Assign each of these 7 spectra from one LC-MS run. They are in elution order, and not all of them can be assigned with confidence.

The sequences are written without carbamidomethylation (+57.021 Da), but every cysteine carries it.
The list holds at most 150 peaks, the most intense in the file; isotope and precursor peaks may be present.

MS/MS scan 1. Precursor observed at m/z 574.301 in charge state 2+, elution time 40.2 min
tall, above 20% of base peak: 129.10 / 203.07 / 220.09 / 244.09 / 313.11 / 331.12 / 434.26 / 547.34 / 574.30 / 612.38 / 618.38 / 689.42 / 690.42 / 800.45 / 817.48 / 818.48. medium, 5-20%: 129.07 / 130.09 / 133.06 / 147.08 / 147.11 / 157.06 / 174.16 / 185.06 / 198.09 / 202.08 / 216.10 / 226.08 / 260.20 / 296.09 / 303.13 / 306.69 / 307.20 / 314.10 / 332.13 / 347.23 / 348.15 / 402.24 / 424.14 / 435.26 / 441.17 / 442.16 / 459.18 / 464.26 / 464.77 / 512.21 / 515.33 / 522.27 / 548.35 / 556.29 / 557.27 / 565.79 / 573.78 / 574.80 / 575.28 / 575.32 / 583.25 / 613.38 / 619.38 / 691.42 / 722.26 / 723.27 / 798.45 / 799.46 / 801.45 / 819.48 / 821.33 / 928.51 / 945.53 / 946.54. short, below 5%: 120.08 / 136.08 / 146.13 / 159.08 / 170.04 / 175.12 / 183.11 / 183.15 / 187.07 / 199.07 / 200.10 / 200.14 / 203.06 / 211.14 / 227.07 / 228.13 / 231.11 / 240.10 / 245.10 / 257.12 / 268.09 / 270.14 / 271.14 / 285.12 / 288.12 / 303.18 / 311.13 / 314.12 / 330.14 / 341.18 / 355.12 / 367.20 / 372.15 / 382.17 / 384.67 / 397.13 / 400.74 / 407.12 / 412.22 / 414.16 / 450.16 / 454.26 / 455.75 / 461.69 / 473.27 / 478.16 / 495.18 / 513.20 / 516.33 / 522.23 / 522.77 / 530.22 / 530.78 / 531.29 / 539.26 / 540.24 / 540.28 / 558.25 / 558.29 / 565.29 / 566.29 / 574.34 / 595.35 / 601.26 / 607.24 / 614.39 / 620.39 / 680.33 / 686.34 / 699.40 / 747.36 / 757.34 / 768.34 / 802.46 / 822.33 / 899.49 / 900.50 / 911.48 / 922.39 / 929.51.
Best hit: SN[Deamidated]QQAAISSIK
Match confidence: firm
Fragment matches: y8 817.48; y7 689.42; y6 618.38; y4 434.26; b3 331.12; y8 M+1 818.48; y8-NH3 800.45; y5 547.34; p^2 574.30; int N[Deamidated]Q 244.09; y7 M+1 690.42; b2 203.07; b3-H2O 313.11; y1-H2O 129.10; y6 M+1 619.38; y3 347.23; y1 147.11; y8-NH3 M+1 801.45; y8-H2O 799.46; p-NH3^2 565.79; b2-H2O 185.06; y4 M+1 435.26; y9-H2O^2 464.26; y8 M+2 819.48; y9-NH3 928.51; y2 260.20; y9-H2O^2 M+1 464.77; a3 303.13; b3-NH3 314.10; y10-NH3^2 522.27; b4 459.18; b3 M+1 332.13; b5-H2O 512.21; y5 M+1 548.35; int N[Deamidated]Q-CO 216.10; p^2 M+1 574.80; y7 M+2 691.42; y9 945.53; b4-H2O 441.17; b4-NH3 442.16; y1-NH3 130.09; b6-H2O 583.25; y9 M+1 946.54; p-NH3^2 M+1 566.29; y9-NH3 M+1 929.51; b5 530.22; y9^2 473.27; y6 M+2 620.39; int QA 200.10; b6 601.26; b3-H2O M+1 314.12; y8-NH3 M+2 802.46; int QAA 271.14; y10^2 530.78; int N[Deamidated]QQ 372.15; y10-NH3^2 M+1 522.77; int QQ 257.12; p-H2O^2 565.29; int N[Deamidated]Q M+1 245.10; b5-NH3 513.20

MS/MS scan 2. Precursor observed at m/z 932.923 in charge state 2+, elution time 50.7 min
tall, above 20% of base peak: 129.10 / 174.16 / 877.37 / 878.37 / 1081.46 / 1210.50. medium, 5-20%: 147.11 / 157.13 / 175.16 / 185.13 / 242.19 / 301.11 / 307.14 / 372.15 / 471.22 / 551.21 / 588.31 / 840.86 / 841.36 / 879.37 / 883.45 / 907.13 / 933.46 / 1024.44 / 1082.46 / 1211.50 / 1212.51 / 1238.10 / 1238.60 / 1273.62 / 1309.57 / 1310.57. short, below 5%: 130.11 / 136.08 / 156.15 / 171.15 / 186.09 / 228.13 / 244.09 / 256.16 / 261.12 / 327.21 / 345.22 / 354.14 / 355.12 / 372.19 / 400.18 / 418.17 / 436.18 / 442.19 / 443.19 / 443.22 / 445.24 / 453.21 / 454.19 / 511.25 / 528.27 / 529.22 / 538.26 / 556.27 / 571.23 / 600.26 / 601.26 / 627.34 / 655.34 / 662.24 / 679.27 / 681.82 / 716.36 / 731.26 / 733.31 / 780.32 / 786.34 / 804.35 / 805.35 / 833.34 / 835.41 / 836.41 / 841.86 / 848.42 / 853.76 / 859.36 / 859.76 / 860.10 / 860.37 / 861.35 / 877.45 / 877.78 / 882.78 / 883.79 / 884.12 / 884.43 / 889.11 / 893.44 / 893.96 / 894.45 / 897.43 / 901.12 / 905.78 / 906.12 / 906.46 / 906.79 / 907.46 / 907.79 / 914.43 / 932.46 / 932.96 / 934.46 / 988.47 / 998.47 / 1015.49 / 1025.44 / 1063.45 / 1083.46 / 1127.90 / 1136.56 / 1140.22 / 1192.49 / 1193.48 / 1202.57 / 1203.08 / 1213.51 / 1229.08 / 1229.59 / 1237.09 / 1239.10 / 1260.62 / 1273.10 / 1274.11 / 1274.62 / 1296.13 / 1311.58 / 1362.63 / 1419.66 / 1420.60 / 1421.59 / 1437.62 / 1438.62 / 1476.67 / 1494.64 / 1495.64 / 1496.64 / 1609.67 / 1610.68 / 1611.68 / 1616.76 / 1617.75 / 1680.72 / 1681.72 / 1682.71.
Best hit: AIAN[Deamidated]GQVEGFPTQDECK
Match confidence: fair
Other possibilities: AIANGQ[Deamidated]VEGFPTQDECK - speculative
The site of the modification is ambiguous.
Fragment matches for the leading candidate: y1-H2O 129.10; y7 877.37; y7 M+1 878.37; y9 1081.46; y10 1210.50; y10 M+1 1211.50; y11 1309.57; y9 M+1 1082.46; y11 M+1 1310.57; a2 157.13; b2 185.13; y15^2 840.86; int N[Deamidated]GQ 301.11; y10 M+2 1212.51; y7 M+2 879.37; y4 551.21; y2 307.14; int AN[Deamidated]GQ 372.15; y8 1024.44; y1 147.11; y15^2 M+1 841.36; y10-H2O 1192.49; y9 M+2 1083.46; y7-H2O 859.36; y1-H2O M+1 130.11; y8 M+1 1025.44; b6 556.27; int N[Deamidated]GQV 400.18; y14 1609.67; y15^2 M+2 841.86; y11 M+2 1311.58; y15 M+1 1681.72; b7 655.34; y14 M+1 1610.68; y15 1680.72; y5 679.27; y3 436.18; y3-H2O 418.17; y10-H2O M+1 1193.48; int PTQD 442.19; int AN[Deamidated]G 244.09; y13 M+1 1495.64; b3 256.16; y13 1494.64; y6 780.32; a6 528.27; y12-NH3 1420.60; int PTQDE 571.23; b10 988.47; int PTQD M+1 443.19; y12 M+1 1438.62; y9-H2O 1063.45; b6-H2O 538.26; y7-H2O M+1 860.37; a7 627.34; y14 M+2 1611.68; y5-NH3 662.24; y13 M+2 1496.64; int PTQDEC 731.26; y12-NH3 M+1 1421.59; y10 M+3 1213.51; y15 M+2 1682.71; y12 1437.62

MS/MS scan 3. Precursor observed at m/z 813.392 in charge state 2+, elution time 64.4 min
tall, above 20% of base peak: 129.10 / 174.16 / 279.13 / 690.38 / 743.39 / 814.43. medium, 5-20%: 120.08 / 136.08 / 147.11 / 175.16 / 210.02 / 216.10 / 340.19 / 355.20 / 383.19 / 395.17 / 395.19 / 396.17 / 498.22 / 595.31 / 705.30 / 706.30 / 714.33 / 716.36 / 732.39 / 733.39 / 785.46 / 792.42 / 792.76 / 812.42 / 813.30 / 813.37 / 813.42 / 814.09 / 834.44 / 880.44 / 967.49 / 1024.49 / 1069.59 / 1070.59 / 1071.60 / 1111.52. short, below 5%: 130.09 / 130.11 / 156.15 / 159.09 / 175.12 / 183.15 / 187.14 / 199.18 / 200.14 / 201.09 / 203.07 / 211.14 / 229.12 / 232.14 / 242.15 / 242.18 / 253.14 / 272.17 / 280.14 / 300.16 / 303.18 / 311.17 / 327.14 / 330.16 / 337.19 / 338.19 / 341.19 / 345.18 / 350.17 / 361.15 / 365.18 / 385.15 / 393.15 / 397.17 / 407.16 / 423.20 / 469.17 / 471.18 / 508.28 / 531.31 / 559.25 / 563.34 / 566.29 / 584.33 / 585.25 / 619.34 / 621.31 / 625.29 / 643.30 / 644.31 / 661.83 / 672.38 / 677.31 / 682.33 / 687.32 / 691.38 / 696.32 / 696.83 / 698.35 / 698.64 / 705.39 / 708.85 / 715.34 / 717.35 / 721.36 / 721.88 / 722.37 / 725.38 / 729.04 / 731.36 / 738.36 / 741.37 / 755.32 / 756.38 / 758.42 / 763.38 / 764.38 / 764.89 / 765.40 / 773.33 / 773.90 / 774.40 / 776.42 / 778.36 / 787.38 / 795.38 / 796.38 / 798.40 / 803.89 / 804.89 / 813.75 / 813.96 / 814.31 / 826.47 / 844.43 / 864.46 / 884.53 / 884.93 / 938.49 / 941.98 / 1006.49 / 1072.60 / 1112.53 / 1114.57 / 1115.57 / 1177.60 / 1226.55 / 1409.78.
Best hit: QGTIDSGSN[Deamidated]GLSLTM[Oxidation]K
Match confidence: good
Fragment matches: y1-H2O 129.10; y6-H2O 690.38; y1 147.11; y10 1024.49; y11 1111.52; b4-NH3 383.19; b5-NH3 498.22; y3 395.19; y5 595.31; y8 880.44; y12 1226.55; y6-H2O M+1 691.38; b6-NH3 585.25; y4 508.28; y11 M+1 1112.53; y10-H2O 1006.49; y1-H2O M+1 130.11; y5-CH4SO 531.31; y1-NH3 130.09

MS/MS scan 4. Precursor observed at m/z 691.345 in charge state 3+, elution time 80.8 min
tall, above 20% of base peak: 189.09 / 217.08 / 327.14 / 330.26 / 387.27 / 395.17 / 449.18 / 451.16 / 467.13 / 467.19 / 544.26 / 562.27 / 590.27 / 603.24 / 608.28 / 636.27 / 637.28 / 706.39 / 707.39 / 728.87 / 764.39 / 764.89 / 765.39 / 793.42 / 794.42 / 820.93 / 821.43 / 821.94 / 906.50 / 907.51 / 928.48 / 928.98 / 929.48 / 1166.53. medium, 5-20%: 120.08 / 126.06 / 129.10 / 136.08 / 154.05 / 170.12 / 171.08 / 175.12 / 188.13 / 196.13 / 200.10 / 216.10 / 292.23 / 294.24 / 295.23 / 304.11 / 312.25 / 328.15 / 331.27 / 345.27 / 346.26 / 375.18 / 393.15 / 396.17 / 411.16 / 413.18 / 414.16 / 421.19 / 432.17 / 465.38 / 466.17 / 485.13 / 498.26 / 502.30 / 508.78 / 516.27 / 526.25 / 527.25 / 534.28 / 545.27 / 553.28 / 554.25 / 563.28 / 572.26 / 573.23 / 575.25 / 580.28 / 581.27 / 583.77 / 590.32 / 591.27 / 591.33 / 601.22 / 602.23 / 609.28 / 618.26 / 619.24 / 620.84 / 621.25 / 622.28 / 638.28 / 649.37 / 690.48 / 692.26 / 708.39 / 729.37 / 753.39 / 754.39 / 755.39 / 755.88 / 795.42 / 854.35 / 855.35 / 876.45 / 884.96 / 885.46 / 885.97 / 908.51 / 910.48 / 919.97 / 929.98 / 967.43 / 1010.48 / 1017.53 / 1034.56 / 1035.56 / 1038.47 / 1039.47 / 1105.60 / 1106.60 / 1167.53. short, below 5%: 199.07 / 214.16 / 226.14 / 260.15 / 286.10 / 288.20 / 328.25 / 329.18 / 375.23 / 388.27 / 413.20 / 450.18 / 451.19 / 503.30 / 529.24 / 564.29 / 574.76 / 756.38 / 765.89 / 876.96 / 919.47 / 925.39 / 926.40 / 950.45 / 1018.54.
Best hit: SESQIASEIAQLSGFDVIR plus a sodium ion in place of a proton (+21.982 Da), site not determined
Match confidence: good
Fragment matches: y7 793.42; y17^2 928.48; y14^2 764.39; y17^2 M+1 928.98; y14^2 M+1 764.89; y15^2 820.93; y6 706.39; y7 M+1 794.42; b2 217.08; y8 906.50; a2 189.09; y15^2 M+1 821.43; y17^2 M+2 929.48; y6 M+1 707.39; y14^2 M+2 765.39; y13^2 728.87; y3 387.27; b11 1166.53; y15^2 M+2 821.94; y8 M+1 907.51; y13^2 M+1 729.37; y7 M+2 795.42; b8 854.35; int SQ 216.10; y1 175.12; y16^2 884.96; b10 1038.47; immonium F 120.08; y4 502.30; b11 M+1 1167.53; y16^2 M+2 885.97; y16^2 M+1 885.46; b9 967.43; y9 M+1 1035.56; y9 1034.56; y5 649.37; y16-NH3^2 876.45; int AQ 200.10; b4-H2O 414.16; y17-NH3^2 919.97; b4 432.17; y17^2 M+3 929.98; y8 M+2 908.51; b8 M+1 855.35; y10 M+1 1106.60; y9-H2O^2 508.78; y9-NH3 1017.53; a10 1010.48; b10 M+1 1039.47; b3 304.11; y10 1105.60; y6 M+2 708.39; y16-NH3^2 M+1 876.96; y2 288.20; y9-NH3 M+1 1018.54; b2-H2O 199.07; int SQI 329.18; y17-H2O^2 919.47; b3-H2O 286.10; y14^2 M+3 765.89; y3 M+1 388.27; y4 M+1 503.30

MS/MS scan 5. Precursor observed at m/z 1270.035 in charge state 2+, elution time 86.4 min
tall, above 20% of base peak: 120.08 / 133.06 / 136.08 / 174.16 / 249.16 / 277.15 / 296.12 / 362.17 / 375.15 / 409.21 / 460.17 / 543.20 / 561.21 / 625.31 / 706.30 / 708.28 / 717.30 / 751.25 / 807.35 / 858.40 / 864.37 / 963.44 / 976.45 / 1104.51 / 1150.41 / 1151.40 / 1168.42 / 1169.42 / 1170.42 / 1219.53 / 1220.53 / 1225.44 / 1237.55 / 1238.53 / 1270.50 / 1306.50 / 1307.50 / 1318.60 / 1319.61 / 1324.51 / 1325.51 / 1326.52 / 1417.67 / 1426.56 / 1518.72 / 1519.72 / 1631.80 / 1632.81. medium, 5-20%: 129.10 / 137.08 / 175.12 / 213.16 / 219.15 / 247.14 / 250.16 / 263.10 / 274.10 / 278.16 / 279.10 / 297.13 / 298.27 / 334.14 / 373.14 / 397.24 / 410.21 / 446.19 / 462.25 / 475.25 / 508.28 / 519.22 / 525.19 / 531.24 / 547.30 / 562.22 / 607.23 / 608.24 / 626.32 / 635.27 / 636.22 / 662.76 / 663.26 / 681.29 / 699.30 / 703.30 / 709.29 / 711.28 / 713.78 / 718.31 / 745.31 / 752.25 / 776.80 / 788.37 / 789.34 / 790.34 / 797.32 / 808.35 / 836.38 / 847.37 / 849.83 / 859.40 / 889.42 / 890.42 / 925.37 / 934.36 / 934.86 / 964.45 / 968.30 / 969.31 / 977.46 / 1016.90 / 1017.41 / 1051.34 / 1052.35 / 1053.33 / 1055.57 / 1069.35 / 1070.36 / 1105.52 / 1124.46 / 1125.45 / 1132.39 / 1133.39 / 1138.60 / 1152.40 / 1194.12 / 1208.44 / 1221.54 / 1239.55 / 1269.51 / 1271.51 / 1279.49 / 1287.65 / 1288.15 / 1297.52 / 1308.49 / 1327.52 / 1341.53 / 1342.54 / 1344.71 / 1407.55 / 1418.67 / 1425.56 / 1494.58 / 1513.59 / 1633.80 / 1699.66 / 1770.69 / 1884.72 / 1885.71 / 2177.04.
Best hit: FN[Deamidated]GNSDDGCTVGVTSGEADFVLYN
Match confidence: good
Fragment matches: y2 296.12; b13 1324.51; b13 M+1 1325.51; immonium Y 136.08; b11 1168.42; b11 M+1 1169.42; immonium F 120.08; b11-H2O 1150.41; y3 409.21; b11-H2O M+1 1151.40; y1 133.06; b14 M+1 1426.56; b13 M+2 1326.52; b12 1225.44; int DFV 362.17; b11 M+2 1170.42; b7 751.25; b13-H2O 1306.50; int TSGE 375.15; b13-H2O M+1 1307.50; b14 1425.56; b6 636.22; y2-NH3 279.10; b19 1884.72; int ADF 334.14; b10-H2O 1051.34; int GEAD 373.14; b14-H2O 1407.55; b9 M+1 969.31; b9 968.30; b19 M+1 1885.71; b2 263.10; b10-H2O M+1 1052.35; y4 508.28; y2 M+1 297.13; b15-H2O 1494.58; int DFVL 475.25; b13-H2O M+2 1308.49; int SGE 274.10; b13 M+3 1327.52; b10 1069.35; b11-H2O M+2 1152.40; immonium Y M+1 137.08; y3 M+1 410.21

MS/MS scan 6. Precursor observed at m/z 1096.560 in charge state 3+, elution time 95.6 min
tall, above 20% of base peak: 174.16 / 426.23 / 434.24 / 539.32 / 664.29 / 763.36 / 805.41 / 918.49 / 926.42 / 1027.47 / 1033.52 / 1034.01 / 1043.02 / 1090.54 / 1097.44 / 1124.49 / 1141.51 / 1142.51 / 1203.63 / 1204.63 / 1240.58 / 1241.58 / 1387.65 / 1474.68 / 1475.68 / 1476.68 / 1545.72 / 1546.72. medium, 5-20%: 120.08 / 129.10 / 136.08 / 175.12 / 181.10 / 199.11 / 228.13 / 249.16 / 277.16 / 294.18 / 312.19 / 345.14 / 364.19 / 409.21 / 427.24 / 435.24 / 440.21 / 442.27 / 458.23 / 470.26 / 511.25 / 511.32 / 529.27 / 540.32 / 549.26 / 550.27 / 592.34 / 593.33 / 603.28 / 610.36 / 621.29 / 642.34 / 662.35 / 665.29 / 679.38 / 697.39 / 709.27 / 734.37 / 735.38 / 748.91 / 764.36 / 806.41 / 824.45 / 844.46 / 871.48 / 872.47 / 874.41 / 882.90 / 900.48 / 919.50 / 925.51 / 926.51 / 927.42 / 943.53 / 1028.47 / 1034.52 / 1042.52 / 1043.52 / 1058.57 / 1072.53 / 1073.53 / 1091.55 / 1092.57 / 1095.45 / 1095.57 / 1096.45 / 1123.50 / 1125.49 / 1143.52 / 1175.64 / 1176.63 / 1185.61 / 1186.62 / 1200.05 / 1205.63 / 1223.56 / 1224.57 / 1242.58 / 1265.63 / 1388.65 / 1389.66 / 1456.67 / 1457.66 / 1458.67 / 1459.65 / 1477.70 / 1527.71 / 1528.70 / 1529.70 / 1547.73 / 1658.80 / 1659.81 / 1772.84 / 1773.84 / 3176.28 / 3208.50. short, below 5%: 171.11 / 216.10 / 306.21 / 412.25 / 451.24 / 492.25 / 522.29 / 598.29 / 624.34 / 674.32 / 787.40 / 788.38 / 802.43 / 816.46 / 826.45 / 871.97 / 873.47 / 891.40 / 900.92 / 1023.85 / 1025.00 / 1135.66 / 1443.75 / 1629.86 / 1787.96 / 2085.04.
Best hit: YLSQELALDGIPTLNLASFVNTYVDDTSAR selected as M+1
Match confidence: firm
Fragment matches: y10 1141.51; y13 1474.68; y11 1240.58; y13 M+1 1475.68; b11 1203.63; y10 M+1 1142.51; int PTLN 426.23; y8 926.42; b10 1090.54; y14 1545.72; y7 763.36; y12 1387.65; y11 M+1 1241.58; y14 M+1 1546.72; y6 664.29; y9 1027.47; b11 M+1 1204.63; y19^2 M+1 1043.02; y10-NH3 1124.49; y4 434.24; b9 1033.52; int PTLNL 539.32; b7 805.41; y13 M+2 1476.68; b8 918.49; int PTLNLA 610.36; y19^2 1042.52; y5 549.26; y12 M+1 1388.65; y8 M+1 927.42; b10 M+1 1091.55; b9 M+1 1034.52; y19^2 M+2 1043.52; y16 1772.84; y7 M+1 764.36; y9 M+1 1028.47; b11 M+2 1205.63; y10 M+2 1143.52; immonium Y 136.08; b11-H2O 1185.61; int IPT-H2O 294.18; b6 734.37; b7 M+1 806.41; int PT-H2O 181.10; y6 M+1 665.29; b11-H2O M+1 1186.62; y10-H2O 1123.50; y13-H2O 1456.67; y14 M+2 1547.73; b2 277.16; int PT 199.11; y13-H2O M+1 1457.66; int IPT 312.19; y11-NH3 1223.56; y11 M+2 1242.58; int PTLNL M+1 540.32; int SQE 345.14; y16 M+1 1773.84; a2 249.16; y13-H2O M+2 1458.67; b10-H2O M+1 1073.53; y15 1658.80; int LSQE 458.23; y10-NH3 M+1 1125.49; b5 621.29; y4 M+1 435.24; y12 M+2 1389.66; b6 M+1 735.38; int LN 228.13; y11-NH3 M+1 1224.57; y14-NH3 1528.70; y15 M+1 1659.81; a11 1175.64; int PTLN M+1 427.24; b10-H2O 1072.53; y1 175.12; b8-H2O 900.48; y14-NH3 M+1 1529.70; b3 364.19; immonium F 120.08; b5-H2O 603.28; int TLNL 442.27; y14-H2O 1527.71; y5 M+1 550.27; b7-H2O 787.40; b7-NH3 788.38; int SQ 216.10; int LNLA 412.25; int GI 171.11; b4 492.25

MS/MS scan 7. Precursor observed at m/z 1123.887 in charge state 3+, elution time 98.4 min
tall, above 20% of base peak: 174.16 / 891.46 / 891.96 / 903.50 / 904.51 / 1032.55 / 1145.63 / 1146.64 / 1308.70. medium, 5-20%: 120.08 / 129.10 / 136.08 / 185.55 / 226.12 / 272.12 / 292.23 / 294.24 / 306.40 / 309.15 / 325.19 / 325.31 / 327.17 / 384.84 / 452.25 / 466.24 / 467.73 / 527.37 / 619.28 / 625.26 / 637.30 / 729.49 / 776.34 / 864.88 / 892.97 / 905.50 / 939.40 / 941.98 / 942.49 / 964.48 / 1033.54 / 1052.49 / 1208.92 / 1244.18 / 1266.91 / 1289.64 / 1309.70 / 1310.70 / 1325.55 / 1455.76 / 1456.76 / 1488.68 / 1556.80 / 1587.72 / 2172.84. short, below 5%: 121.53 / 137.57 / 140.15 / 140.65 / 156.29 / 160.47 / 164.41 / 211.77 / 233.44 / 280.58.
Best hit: DVGFN[Deamidated]EIYIGDYVTPGATFYIEPNLIYQR selected as M+1
Match confidence: good
Fragment matches: y7 903.50; y8 1032.55; y7 M+1 904.51; y9 1145.63; y9 M+1 1146.64; y10 1308.70; y15^2 M+1 891.96; y15^2 891.46; y8 M+1 1033.54; y10 M+1 1309.70; b14 1587.72; b9 1052.49; y12 1556.80; int TPGA 327.17; int PGATFY 637.30; immonium Y 136.08; y3 466.24; y11 M+1 1456.76; y16^2 M+1 942.49; y11 1455.76; y10 M+2 1310.70; b3 272.12; b8 939.40; b7 776.34; y7^2 452.25; int PGA 226.12; immonium F 120.08; int PNL 325.19; y16^2 941.98

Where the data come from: Species of origin: Candida albicans. Biofilm EVs (20 µg protein) lysed in SDS with sonication, TCA precipitated, SP3 bead cleanup, DTT/IAA, Trypsin/Lys-C digestion; nanoLC (PepMap C18) coupled to Q Exactive, data-dependent MS/MS, Mascot search against Swiss-Prot Fungi. The sample: strain: SC5314; material: biofilm-derived extracellular vesicles; medium: RPMI 1640 with HEPES; time: 48 h biofilm growth. The sample was digested using trypsin. For these measurements the instrument was Q Exactive HF.